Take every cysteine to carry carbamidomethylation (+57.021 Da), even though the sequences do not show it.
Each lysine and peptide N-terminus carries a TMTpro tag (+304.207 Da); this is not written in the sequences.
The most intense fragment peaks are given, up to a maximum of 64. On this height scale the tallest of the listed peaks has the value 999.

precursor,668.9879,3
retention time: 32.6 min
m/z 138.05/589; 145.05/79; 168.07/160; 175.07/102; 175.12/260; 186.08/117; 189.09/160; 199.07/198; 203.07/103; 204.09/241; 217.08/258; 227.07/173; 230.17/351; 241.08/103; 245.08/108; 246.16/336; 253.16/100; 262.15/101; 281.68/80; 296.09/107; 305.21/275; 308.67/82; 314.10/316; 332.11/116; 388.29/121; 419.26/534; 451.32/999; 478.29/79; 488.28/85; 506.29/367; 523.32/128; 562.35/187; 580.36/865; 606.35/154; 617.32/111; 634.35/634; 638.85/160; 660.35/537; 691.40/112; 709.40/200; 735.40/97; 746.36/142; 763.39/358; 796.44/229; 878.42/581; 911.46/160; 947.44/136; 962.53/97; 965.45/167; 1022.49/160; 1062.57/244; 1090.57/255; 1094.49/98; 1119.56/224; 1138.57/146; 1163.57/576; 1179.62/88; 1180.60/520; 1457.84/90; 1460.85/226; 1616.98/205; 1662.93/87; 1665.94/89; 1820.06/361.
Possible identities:
* NSQEDSEDSEEK | 99%
Explained intensity: 55%; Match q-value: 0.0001; Protein: Nuclear ubiquitous casein and cyclin-dependent kinase substrate 1 (Nucks1, Q80XU3); Organism: Mus musculus; Observed mass: 2003.942 Da; Order taken from the database: none
Peak assignments: {"y1 +K": 451.32, "y2 +E": 580.36, "y3 +E": 709.40, "y4 +S": 796.44, "y5 +D": 911.46, "b1 +N": 419.26, "b2 +S": 506.29, "b3 +Q": 634.35, "b4 +E": 763.39, "b5 +D": 878.42, "b6 +S": 965.45, "b7 +E": 1094.49, "y2-H2O": 562.35, "y2-H2O(2+)": 281.68, "y3-H2O": 691.40, "y6-H2O": 1022.49, "b2-H2O": 488.28, "b3-NH3": 617.32, "b4-NH3": 746.36, "b6-H2O": 947.44, "a2": 478.29, "a3": 606.35, "a4": 735.40, "internal-DS-CO": 175.07, "internal-SE-CO": 189.09, "internal-SE-H2O": 199.07, "internal-DS": 203.07, "internal-SE": 217.08, "internal-ED-H2O": 227.07, "internal-ED": 245.08, "internal-EDS-H2O": 314.10, "internal-EDS": 332.11, "cleaved tag": 305.21}

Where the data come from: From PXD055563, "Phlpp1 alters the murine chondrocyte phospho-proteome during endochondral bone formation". The biological material was derived from Mus musculus. Sample details: material: chondrocytes; extract: total protein (unenriched); fraction: 04. Protease: trypsin. The experiment used Orbitrap Fusion Lumos as its mass spectrometer.